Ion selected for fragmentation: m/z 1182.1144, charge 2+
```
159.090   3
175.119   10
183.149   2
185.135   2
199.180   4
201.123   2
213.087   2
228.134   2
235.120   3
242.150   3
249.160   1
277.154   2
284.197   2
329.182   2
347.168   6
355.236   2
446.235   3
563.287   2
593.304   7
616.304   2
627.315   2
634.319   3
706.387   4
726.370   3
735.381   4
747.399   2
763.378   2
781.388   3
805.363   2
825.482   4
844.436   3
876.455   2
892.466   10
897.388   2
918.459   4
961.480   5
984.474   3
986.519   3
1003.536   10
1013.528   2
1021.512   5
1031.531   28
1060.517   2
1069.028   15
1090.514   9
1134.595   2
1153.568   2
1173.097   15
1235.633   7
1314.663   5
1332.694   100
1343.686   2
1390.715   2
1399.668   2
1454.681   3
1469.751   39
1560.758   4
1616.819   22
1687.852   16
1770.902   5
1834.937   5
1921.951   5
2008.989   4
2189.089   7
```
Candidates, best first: {"LIGASSFAFHPTLEWIFVGDR": 0.99}
Modified residues: none; Calculated mass: 2362.2110 Da; Cleavages seen: 18 of 20; Precursor neutral mass: 2362.214 Da; Order taken from the database: G19-D20
Assigned peaks:
```
159.090   3 "imm W"
175.119   10 "y1"
183.149   2 "?"
185.135   2 "?"
199.180   4 "a2"
201.123   2 "?"
213.087   2 "?"
228.134   2 "?"
235.120   3 "int(HP)"
242.150   3 "int(IGA)"
249.160   1 "?"
277.154   2 "?"
284.197   2 "b3"
329.182   2 "int(IGAS)"
347.168   6 "y3"
355.236   2 "b4"
446.235   3 "y4"
563.287   2 "?"
593.304   7 "y5"
616.304   2 "?"
627.315   2 "int(PTLEW)"
634.319   3 "?"
706.387   4 "y6"
726.370   3 "y12-H2O(2+)"
735.381   4 "y12(2+)"
747.399   2 "b8"
763.378   2 "?"
781.388   3 "?"
805.363   2 "?"
825.482   4 "?"
844.436   3 "y14(2+)"
876.455   2 "b9-H2O"
892.466   10 "y7"
897.388   2 "?"
918.459   4 "?"
961.480   5 "y16(2+)"
984.474   3 "?"
986.519   3 "?"
1003.536   10 "a10"
1013.528   2 "b10-H2O"
1021.512   5 "y8"
1031.531   28 "b10"
1060.517   2 "y19-NH3(2+)"
1069.028   15 "y19(2+)"
1090.514   9 "?"
1134.595   2 "y9"
1153.568   2 "?"
1173.097   15 "parent-H2O(2+)"
1235.633   7 "y10"
1314.663   5 "?"
1332.694   100 "y11"
1343.686   2 "?"
1390.715   2 "?"
1399.668   2 "?"
1454.681   3 "?"
1469.751   39 "y12"
1560.758   4 "?"
1616.819   22 "y13"
1687.852   16 "y14"
1770.902   5 "b16"
1834.937   5 "y15"
1921.951   5 "y16"
2008.989   4 "y17"
2189.089   7 "b20"
```

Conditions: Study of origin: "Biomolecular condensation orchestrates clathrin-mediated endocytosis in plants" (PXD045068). The sample derives from Arabidopsis thaliana. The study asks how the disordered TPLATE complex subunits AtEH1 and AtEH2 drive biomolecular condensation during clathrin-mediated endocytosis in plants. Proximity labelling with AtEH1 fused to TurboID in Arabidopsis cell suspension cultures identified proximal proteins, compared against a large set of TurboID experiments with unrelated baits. The sample was digested using trypsin. MS instrument: Q Exactive.